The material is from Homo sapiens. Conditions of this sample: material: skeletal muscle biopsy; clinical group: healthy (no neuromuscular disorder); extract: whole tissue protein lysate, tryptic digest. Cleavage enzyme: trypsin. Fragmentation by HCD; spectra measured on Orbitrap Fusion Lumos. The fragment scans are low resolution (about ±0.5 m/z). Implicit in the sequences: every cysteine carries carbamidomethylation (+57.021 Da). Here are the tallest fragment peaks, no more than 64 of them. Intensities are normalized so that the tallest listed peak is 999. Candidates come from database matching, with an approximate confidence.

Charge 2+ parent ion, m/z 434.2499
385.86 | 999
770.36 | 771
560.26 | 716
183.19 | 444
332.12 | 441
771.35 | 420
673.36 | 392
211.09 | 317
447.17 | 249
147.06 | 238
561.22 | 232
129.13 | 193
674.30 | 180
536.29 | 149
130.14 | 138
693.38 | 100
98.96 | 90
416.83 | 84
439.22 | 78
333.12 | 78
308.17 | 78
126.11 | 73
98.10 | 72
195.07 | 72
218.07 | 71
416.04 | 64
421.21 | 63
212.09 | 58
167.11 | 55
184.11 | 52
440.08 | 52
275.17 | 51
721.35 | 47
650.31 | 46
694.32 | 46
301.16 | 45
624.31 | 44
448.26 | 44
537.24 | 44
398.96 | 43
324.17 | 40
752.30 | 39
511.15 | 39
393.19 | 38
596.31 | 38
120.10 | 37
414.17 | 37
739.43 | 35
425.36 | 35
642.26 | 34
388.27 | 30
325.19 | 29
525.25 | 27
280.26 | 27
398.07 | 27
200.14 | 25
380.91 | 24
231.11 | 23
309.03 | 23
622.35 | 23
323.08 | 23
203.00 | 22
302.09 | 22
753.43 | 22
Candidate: PPLIDGGAK
Probability: 0.50
Other candidates: PPIIDGGAK (prob. 0.50)
Fragment assignments, taking the likeliest candidate: 147.06 (y1) | 218.07 (y2) | 275.17 (y3) | 332.12 (y4) | 447.17 (y5) | 560.26 (y6) | 673.36 (y7) | 770.36 (y8) | 385.86 (y8 2+) | 195.07 (b2) | 308.17 (b3) | 421.21 (b4) | 536.29 (b5) | 650.31 (b7) | 721.35 (b8) | 129.13 (y1-H2O) | 200.14 (y2-H2O) | 752.30 (y8-H2O) | 167.11 (a2) | 393.19 (a4) | 622.35 (a7) | 693.38 (a8) | 448.26 (y5 isotope) | 537.24 (b5 isotope) | 561.22 (y6 isotope) | 674.30 (y7 isotope) | 771.35 (y8 isotope)